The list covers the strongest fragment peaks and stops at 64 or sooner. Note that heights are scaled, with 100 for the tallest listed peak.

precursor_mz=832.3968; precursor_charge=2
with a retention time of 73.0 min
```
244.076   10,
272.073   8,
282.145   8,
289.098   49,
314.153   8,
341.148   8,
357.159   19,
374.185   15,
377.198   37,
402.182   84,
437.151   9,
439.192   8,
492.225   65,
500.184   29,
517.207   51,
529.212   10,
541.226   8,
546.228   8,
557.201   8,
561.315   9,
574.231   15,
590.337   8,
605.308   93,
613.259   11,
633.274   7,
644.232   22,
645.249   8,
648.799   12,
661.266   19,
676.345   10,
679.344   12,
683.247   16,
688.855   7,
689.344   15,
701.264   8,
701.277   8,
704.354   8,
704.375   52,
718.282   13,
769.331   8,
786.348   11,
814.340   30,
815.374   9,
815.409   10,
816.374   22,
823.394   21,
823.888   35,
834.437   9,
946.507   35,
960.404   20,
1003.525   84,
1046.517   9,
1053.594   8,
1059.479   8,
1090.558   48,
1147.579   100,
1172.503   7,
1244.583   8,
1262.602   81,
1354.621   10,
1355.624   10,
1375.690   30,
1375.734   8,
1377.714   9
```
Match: C[Propionamide]NLDGSGLEVIDAMR (99%)
Modifications: propionamide on C1; Precursor error: +5.1 ppm; Cleavages seen: 10 of 14; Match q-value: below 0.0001; Protein match: Prolow-density lipoprotein receptor-related protein 1 (LRP1, Q07954); Protein's organism: Homo sapiens; Measured neutral mass: 1662.779 Da
Ions assigned:
377.198 y3
492.225 y4
605.308 y5
704.375 y6
946.507 y8
1003.525 y9
1090.558 y10
1147.579 y11
1262.602 y12
1375.690 y13
289.098 b2
402.182 b3
517.207 b4
574.231 b5
661.266 b6
718.282 b7
960.404 b9
1059.479 b10
815.409 y7-H2O
1244.583 y12-H2O
679.344 y13-H2O^2
272.073 b2-NH3
500.184 b4-NH3
557.201 b5-NH3
644.232 b6-NH3
701.264 b7-NH3
814.340 b8-NH3
374.185 a3
823.394 prec-H2O^2
823.888 prec-NH3^2

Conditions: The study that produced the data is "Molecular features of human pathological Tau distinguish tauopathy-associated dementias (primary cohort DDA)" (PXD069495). The sample analysed here came from Homo sapiens. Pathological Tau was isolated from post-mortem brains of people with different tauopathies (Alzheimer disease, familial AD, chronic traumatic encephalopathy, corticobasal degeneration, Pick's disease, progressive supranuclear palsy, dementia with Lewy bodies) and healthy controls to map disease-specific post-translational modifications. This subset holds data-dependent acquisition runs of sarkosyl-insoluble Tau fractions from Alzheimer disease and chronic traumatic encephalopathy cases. Sample details: material: cerebral cortex; clinical group: Alzheimer disease; extract: sarkosyl-insoluble fraction. Cleavage enzyme: trypsin. Spectrometer: timsTOF Pro.